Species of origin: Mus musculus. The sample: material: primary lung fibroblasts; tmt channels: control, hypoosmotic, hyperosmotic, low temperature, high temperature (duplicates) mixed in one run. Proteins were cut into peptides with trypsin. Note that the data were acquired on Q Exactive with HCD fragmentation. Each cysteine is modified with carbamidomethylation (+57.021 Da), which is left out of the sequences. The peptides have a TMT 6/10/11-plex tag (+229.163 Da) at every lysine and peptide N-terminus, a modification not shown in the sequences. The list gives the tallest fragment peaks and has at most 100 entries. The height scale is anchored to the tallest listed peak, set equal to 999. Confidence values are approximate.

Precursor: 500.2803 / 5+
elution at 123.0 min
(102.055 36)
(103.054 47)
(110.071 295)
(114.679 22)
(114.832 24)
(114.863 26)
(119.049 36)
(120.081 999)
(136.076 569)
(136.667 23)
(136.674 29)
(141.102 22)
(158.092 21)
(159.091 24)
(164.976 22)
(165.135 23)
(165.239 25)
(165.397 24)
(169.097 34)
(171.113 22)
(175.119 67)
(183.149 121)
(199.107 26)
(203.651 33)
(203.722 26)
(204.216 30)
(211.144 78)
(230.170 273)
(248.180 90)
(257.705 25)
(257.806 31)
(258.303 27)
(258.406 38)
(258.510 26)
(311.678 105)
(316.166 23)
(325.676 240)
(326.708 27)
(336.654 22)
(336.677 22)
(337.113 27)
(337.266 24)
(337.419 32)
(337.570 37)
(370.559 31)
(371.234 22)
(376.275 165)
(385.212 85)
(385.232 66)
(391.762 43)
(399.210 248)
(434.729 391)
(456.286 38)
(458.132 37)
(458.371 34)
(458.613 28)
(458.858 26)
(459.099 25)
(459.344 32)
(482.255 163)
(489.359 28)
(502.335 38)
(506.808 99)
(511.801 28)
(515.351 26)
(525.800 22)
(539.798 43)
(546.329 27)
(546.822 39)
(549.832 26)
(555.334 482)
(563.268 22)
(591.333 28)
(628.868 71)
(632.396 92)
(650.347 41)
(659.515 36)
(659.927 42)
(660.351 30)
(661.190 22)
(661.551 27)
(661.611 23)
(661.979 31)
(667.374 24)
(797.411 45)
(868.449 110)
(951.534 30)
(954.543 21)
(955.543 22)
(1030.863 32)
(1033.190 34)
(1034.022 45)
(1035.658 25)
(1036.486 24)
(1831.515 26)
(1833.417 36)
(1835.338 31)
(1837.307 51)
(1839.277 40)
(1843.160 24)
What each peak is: 376.28 [y1 +K]; 391.76 [y4^2+ +LHR]; 456.29 [y5^2+ +E]; 506.81 [y6^2+ +T]; 555.33 [y7^2+ +P]; 370.56 [y7^3+]; 628.87 [y8^2+ +F]; 482.26 [b2 +DH]; 650.35 [b4 +PA]; 325.68 [b4^2+]; 797.41 [b5 +F]; 399.21 [b5^2+]; 868.45 [b6 +A]; 434.73 [b6^2+]; 539.80 [b8^2+ +PL]; 515.35 [y2-17]; 326.71 [y3-17^2+]; 546.33 [y7-18^2+]; 546.82 [y7-17^2+]; 951.53 [y14-17^2+]; 141.10 [PA-28 internal]; 169.10 [PA internal]; 171.11 [PT-28 internal]; 183.15 [PL-28 internal]; 199.11 [PT internal]; 211.14 [PL internal]; 316.17 [PAF internal]; 102.06 [immonium E]; 110.07 [immonium H]; 120.08 [immonium F]; 136.08 [immonium Y]; 230.17 [whole tag]
Peptide: DHPAFAPLYFPTELHRK
How sure: 99%
Modified residues: only the fixed ones; Precursor mass error: -1.3 ppm; Explained intensity: 68%; Bond coverage: 11 of 16; Protein: Heme oxygenase 2 (Hmox2, O70252); Residues: 89-105